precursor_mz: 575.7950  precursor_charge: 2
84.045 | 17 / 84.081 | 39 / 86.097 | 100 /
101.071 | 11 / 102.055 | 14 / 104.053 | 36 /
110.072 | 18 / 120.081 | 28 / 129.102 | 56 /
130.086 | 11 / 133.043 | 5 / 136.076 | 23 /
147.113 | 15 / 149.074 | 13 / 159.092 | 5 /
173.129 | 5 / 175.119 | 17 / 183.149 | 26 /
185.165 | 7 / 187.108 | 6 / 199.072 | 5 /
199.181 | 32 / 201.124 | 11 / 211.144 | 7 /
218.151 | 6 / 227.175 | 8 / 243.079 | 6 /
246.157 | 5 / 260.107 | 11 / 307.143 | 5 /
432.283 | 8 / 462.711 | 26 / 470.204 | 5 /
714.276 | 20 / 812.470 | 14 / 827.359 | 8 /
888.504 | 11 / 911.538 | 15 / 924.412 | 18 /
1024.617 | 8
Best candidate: LIPIDEYC[Carbamidomethyl]K
How sure: secure, 99%
Competing matches: none close
Mods: carbamidomethylation on C8
Elemental formula: C52H83N11O16S
Error: +1.3 ppm
Share of listed intensity explained: 59%
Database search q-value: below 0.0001
Ion assignments:
mz,ion
84.045,E-H2O immonium
84.081,K-NH3 immonium
86.097,L/I immonium
102.055,E immonium
129.102,y1-H2O
130.086,y1-NH3
133.043,C(cam) immonium
136.076,Y immonium
147.113,y1
199.181,a2
227.175,b2
307.143,y2
462.711,y7²⁺
470.204,y3
714.276,y5
827.359,y6
924.412,y7

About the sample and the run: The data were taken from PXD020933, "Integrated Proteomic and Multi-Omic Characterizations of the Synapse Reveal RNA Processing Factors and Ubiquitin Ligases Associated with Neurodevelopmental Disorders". Organisms in this study: Homo sapiens and Mus musculus. The proteins underwent trypsin digestion. Mass spectrometer: Q Exactive. Fragmentation method: HCD.